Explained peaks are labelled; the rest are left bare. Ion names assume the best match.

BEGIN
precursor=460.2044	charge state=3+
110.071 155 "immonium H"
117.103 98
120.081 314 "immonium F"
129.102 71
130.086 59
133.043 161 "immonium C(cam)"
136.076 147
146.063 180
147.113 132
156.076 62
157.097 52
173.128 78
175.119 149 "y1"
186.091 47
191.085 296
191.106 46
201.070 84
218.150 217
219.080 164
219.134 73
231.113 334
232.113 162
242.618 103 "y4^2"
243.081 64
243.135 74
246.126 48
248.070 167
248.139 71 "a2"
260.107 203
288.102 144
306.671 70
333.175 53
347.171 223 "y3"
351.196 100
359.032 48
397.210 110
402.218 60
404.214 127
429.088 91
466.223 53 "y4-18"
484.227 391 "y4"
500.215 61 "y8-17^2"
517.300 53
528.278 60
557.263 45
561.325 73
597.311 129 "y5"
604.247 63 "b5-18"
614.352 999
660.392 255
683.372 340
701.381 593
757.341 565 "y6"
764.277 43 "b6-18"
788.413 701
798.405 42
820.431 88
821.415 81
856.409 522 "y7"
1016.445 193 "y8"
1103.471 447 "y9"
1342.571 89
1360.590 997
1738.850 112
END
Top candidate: QFSC(+57.02)VC(+57.02)LHGDR
Match confidence: near certain, 99%
Modified residues: carbamidomethylation on C4 and carbamidomethylation on C6
Molecular formula: C56H87N19O18S2
Error: -0.3 ppm
Bond coverage: 8 of 10
Taxon: Homo sapiens
Specificity: one end was not made by the enzyme
Stretches of unproven order: Q1-F2, G9-D10

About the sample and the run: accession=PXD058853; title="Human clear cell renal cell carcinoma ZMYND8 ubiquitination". Source species: Homo sapiens. Recorded for this sample: strain: HEK293T; material: cell lysate immunoprecipitate; genotype: overexpression of tagged ZMYND8, ubiquitin and SPOP. The proteins had been digested by trypsin. Spectra from LTQ Orbitrap Elite. The software merged each recognised isotope cluster into one peak at charge 1.